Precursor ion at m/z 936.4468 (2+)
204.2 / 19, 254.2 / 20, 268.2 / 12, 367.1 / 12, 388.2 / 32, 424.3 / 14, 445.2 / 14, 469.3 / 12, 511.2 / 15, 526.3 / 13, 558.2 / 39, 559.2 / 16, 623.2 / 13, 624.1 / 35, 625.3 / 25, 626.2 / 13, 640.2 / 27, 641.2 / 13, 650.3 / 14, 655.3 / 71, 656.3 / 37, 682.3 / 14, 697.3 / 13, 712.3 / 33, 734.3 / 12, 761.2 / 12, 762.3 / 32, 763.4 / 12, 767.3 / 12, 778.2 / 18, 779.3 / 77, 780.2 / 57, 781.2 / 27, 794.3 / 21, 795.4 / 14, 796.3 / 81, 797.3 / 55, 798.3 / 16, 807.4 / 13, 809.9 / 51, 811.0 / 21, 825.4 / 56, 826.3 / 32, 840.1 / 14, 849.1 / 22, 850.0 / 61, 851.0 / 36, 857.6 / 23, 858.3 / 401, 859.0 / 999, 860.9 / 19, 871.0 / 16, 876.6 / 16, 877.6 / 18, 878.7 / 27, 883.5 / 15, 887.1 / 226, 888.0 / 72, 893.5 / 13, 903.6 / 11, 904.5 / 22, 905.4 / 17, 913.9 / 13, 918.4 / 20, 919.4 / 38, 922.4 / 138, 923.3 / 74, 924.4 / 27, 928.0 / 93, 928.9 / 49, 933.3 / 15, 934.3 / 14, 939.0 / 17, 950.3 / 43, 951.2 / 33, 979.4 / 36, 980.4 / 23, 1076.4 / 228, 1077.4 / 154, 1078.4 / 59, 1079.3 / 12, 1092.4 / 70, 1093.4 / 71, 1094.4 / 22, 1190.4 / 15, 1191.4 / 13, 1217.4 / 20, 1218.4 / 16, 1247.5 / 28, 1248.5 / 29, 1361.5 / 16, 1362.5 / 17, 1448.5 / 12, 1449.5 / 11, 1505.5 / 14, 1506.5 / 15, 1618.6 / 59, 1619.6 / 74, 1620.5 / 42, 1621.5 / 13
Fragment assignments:
- b3, 254.2
- y4, 388.2
- y6, 558.2
- y6 13C, 559.2
- y14++, 624.1
- y7, 655.3
- y7 13C, 656.3
- y8, 712.3
- b9-NH3, 779.3
- b9, 796.3
- y18++, 809.9
- y9, 825.4
- y9 13C, 826.3
- y19++, 858.3
- y20++, 887.1
- y10-H2O, 904.5
- y10, 922.4
- y10 13C, 923.3
- b11, 950.3
- b11 13C, 951.2
- y11, 979.4
- y11 13C, 980.4
- y12, 1076.4
- y12 13C, 1077.4
- b14, 1217.4
- b14 13C, 1218.4
- y14, 1247.5
- y18, 1618.6
- y18 13C, 1619.6
Rank 1: VGPP[Oxidation]GSNGNPGPP[Oxidation]GPP[Oxidation]GPSGK [very likely]
Calculated mass: 1870.8810 Da
Matched intensity: 45%
Precursor neutral mass: 1870.879 Da
Order not shown by the fragments: P4-N7, G8-N9, P16-G17, P18-K21

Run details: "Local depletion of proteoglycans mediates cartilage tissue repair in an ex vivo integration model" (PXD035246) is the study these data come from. Organism of origin: Sus scrofa domesticus. Sample conditions: material: articular cartilage explant; medium: SILAC DMEM with 10% dialyzed FBS, heavy arginine and lysine. The proteins underwent trypsin digestion. Spectra from Orbitrap Fusion Lumos, fragmentation method HCD. MS2 resolution: low (0.5 m/z tolerance).